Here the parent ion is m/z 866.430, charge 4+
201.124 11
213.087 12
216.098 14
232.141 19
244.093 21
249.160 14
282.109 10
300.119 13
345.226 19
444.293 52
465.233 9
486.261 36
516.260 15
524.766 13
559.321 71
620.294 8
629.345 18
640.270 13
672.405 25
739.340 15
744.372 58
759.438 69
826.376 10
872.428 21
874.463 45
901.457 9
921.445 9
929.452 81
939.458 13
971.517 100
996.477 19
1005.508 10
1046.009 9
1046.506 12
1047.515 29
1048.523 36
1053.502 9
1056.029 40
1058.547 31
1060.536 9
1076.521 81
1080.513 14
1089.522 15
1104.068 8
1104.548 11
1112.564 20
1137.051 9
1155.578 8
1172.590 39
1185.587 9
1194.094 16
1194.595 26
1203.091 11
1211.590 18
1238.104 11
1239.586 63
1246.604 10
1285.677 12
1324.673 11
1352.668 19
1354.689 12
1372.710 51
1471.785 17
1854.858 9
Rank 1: IRDMIDQGFYITNTGEHVSINSPDSIDVLGR (confidence 99%)
Modified residues: none | Bonds covered: 23 of 30 | Residues the ladder does not order: I1-M4, N13-E16, G30-R31
Assigned peaks: 201.124 is int(SI); 213.087 is int(PD); 216.098 is int(TN); 232.141 is y2; 244.093 is int(DQ); 282.109 is int(SPD-H2O); 300.119 is int(SPD); 345.226 is y3; 444.293 is y4; 465.233 is b8++; 486.261 is y9++; 516.260 is b4; 559.321 is y5; 620.294 is b10++; 629.345 is b5; 672.405 is y6; 744.372 is b6; 759.438 is y7; 872.428 is b7; 874.463 is y8; 901.457 is a8; 929.452 is b8; 971.517 is y9; 996.477 is b17++; 1005.508 is y19++; 1046.009 is b18++; 1046.506 is b18++ iso1; 1047.515 is y20-NH3++; 1048.523 is a9; 1056.029 is y20++; 1058.547 is y10; 1076.521 is b9; 1080.513 is b19-H2O++; 1089.522 is b19++; 1112.564 is y21++; 1137.051 is b20-H2O++; 1155.578 is y11-NH3; 1172.590 is y11; 1185.587 is y22-NH3++; 1194.094 is y22++; 1194.595 is y22++ iso1; 1203.091 is b21++; 1211.590 is a10; 1239.586 is b10; 1246.604 is b22++; 1285.677 is y12; 1324.673 is a11; 1352.668 is b11; 1354.689 is y13-H2O; 1372.710 is y13; 1471.785 is y14; 1854.858 is b16

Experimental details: Sample source (organism): Galleria mellonella. Protein digestion was performed with trypsin. The instrument was Q Exactive HF.